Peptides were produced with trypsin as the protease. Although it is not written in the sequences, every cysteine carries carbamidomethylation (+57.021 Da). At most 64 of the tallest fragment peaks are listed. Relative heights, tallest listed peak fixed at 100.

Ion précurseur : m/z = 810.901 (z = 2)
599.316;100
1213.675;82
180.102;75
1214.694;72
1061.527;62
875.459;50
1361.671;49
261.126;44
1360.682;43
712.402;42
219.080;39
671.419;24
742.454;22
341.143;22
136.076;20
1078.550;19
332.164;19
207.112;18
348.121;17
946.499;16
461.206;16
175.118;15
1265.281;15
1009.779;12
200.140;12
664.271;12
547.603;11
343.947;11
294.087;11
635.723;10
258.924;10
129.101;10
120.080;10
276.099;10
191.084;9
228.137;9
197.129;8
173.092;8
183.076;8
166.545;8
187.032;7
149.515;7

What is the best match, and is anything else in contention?
LM[Oxidation]AEVDAYIPTPER
Match confidence: very high
Alternatives: none in contention

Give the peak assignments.
175.118: y1, 599.316: y5, 712.402: y6, 875.459: y7, 946.499: y8, 1061.527: y9, 1360.682: y12, 261.126: b2, 332.164: b3, 461.206: b4, 197.129: b2-CH4SO, 191.084: M[Oxidation]A-CO internal, 219.080: M[Oxidation]A internal, 348.121: M[Oxidation]AE internal, 136.076: imm Y

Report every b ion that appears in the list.
b2, b3 and b4.

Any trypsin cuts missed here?
No missed sites.